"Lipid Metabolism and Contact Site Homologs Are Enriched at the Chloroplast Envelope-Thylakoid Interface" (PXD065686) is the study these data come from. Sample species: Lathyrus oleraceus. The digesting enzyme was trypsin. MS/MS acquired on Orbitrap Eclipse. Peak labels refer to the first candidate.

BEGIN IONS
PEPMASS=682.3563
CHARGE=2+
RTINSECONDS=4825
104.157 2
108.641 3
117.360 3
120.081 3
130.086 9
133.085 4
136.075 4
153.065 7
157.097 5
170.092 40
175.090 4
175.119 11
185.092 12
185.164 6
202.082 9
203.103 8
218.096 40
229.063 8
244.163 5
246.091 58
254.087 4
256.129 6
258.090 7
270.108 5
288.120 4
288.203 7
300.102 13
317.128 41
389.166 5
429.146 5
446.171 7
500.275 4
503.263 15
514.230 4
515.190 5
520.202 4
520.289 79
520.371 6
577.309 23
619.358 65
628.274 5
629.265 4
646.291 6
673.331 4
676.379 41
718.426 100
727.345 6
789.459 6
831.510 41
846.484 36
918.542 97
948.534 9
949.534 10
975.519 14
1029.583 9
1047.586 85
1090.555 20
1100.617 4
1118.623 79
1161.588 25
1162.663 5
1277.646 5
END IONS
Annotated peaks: {"immonium F": 120.081, "y1": 175.119, "a2": 218.096, "b2-17": 229.063, "b2": 246.091, "internal AES-18": 270.108, "internal AES": 288.120, "b3-17": 300.102, "b3": 317.128, "b4-17": 429.146, "b4": 446.171, "y4-17": 503.263, "b5-18": 515.190, "y4": 520.289, "y5": 619.358, "b6-18": 628.274, "b6-17": 629.265, "b6": 646.291, "y6": 718.426, "b7-18": 727.345, "y7": 831.510, "y8": 918.542, "y9-18": 1029.583, "y9": 1047.586, "y10-18": 1100.617, "y10": 1118.623}
Best hit: NMAESLVVPTFR, 0.99
Modified residues: none
Formula: C60H98N16O18S
Calculated mass: 1362.6966 Da
Precursor mass error: +1.1 ppm
Source protein: Dihydrolipoamide acetyltransferase component of pyruvate dehydrogenase complex (KIW84_065047, A0A9D5A927)
Protein's organism: Pisum sativum
Neutral mass: 1362.698 Da